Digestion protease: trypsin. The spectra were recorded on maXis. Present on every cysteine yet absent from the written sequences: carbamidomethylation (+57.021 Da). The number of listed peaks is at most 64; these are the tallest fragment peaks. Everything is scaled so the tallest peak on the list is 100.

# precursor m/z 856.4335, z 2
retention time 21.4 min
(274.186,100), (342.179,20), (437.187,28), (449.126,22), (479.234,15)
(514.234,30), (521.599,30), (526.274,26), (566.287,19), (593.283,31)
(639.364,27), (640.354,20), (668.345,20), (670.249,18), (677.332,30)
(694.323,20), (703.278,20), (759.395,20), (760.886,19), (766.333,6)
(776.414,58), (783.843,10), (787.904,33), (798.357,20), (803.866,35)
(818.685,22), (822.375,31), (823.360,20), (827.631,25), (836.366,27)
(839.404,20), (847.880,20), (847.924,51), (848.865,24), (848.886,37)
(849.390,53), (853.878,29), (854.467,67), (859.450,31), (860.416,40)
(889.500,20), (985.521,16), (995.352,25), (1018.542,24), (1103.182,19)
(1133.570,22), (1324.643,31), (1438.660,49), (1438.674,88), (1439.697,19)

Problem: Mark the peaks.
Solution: 274.186 [y2], 342.179 [NIN internal], 479.234 [b5], 526.274 [y4], 593.283 [b6], 639.364 [y5], 694.323 [b7], 759.395 [y13^2], 776.414 [y6], 787.904 [y14^2], 823.360 [b8], 847.924 [precursor-17^2], 889.500 [y7], 1018.542 [y8], 1438.674 [b13]

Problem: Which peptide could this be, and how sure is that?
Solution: HGGNINTEIHLHDVR
Confidence in the match: 0.99